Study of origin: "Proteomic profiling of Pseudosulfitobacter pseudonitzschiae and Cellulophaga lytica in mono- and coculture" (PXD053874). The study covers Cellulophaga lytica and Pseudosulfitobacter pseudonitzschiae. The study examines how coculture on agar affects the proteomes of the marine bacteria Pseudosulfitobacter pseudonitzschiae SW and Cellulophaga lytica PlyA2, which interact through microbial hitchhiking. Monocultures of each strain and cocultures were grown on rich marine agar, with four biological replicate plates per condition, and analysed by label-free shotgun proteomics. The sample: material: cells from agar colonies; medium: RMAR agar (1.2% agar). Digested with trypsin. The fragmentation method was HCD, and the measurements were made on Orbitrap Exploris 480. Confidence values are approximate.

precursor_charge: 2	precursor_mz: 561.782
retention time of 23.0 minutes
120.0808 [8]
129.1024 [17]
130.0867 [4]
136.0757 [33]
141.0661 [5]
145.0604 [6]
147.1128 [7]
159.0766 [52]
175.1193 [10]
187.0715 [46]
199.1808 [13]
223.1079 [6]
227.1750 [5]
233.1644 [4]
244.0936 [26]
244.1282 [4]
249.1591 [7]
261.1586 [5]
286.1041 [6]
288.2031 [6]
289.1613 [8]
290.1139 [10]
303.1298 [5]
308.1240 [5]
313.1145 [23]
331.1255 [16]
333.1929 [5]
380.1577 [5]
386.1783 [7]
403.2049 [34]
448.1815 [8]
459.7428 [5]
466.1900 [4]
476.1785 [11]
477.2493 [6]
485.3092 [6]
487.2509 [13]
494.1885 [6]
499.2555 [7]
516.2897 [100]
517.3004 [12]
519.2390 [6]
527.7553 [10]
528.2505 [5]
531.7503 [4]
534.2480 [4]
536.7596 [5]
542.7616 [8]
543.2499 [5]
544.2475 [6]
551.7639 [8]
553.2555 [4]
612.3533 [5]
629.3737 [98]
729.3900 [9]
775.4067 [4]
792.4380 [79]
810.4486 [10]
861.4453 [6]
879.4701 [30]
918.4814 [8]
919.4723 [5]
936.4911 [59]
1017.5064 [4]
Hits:
1. DAGSYILNNR - 99%
Intensity explained: 75%
Backbone bonds with an ion: 8 of 9
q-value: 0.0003
Protein: Elongation factor G (fusA, F0REZ0)
Protein positions: 348-357
Cleavage: one end was not made by the enzyme
Stretches of unproven order: D1-A2
Fragment assignments: 175.12: y1 +R, 289.16: y2 +N, 403.20: y3 +N, 516.29: y4 +L, 629.37: y5 +I, 792.44: y6 +Y, 879.47: y7 +S, 936.49: y8 +G, 187.07: b2 +DA, 244.09: b3 +G, 331.13: b4 +S, 494.19: b5 +Y, 386.18: y3-NH3, 612.35: y5-NH3, 775.41: y6-NH3, 918.48: y8-H2O, 919.47: y8-NH3, 459.74: y8-H2O++, 313.11: b4-H2O, 476.18: b5-H2O, 159.08: a2, 303.13: a4, 145.06: internal-GS, 199.18: internal-IL-CO, 227.18: internal-IL, 290.11: internal-GSY-H2O, 308.12: internal-GSY, 136.08: Y immonium